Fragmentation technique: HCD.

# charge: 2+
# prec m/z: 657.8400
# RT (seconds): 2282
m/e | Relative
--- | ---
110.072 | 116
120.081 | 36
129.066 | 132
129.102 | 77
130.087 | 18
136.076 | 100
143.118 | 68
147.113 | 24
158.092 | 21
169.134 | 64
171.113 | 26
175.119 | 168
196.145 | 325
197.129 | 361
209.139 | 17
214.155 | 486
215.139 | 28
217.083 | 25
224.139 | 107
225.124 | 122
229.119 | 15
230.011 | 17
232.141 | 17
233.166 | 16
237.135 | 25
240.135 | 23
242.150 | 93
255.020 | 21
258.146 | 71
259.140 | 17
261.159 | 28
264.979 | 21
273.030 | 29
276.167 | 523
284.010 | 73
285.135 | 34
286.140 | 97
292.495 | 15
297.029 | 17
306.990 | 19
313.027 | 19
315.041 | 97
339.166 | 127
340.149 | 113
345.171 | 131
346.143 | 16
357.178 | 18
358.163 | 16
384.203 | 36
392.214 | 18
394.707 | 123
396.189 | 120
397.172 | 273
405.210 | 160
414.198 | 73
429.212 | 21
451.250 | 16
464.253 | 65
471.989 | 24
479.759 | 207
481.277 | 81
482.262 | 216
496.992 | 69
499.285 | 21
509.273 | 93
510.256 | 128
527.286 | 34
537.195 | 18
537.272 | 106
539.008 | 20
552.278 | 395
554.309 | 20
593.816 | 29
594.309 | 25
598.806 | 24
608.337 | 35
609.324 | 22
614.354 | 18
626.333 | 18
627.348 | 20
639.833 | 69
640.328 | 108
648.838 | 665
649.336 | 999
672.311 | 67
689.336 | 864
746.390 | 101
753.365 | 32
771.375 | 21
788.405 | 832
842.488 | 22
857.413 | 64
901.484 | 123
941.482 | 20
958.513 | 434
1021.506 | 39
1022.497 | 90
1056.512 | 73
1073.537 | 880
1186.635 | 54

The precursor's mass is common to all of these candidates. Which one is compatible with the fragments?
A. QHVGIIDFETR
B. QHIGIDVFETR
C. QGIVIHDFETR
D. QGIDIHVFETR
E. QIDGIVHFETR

Select E (QIDGIVHFETR). Matching the b and y ions to the spectrum gives 6 for A, 6 for B, 6 for C, 12 for D and 20 for E.

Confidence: highly likely
Peaks accounted for: {"110.072": "immonium H", "120.081": "immonium F", "143.118": "int(GI-CO)", "158.092": "y1-NH3", "171.113": "int(GI)", "175.119": "y1", "209.139": "int(VH-CO)", "214.155": "a2", "224.139": "b2-H2O", "225.124": "b2-NH3", "229.119": "int(ID)", "237.135": "int(VH)", "242.150": "b2", "259.140": "y2-NH3", "276.167": "y2", "285.135": "int(HF)", "286.140": "int(IDG)", "339.166": "b3-H2O", "340.149": "b3-NH3", "345.171": "y5²⁺", "357.178": "b3", "384.203": "int(VHF)", "394.707": "y6²⁺", "396.189": "b4-H2O", "397.172": "b4-NH3", "405.210": "y3", "414.198": "b4", "451.250": "y7²⁺", "479.759": "y8²⁺", "499.285": "a5", "509.273": "b5-H2O", "510.256": "b5-NH3", "527.286": "b5", "537.272": "y9²⁺", "552.278": "y4", "593.816": "y10²⁺", "608.337": "b6-H2O", "609.324": "b6-NH3", "648.838": "prec-H2O²⁺", "649.336": "prec-NH3²⁺", "672.311": "y5-NH3", "689.336": "y5", "746.390": "b7-NH3", "771.375": "y6-NH3", "788.405": "y6", "901.484": "y7", "941.482": "y8-NH3", "958.513": "y8", "1021.506": "b9-H2O", "1022.497": "b9-NH3", "1056.512": "y9-NH3", "1073.537": "y9", "1186.635": "y10"}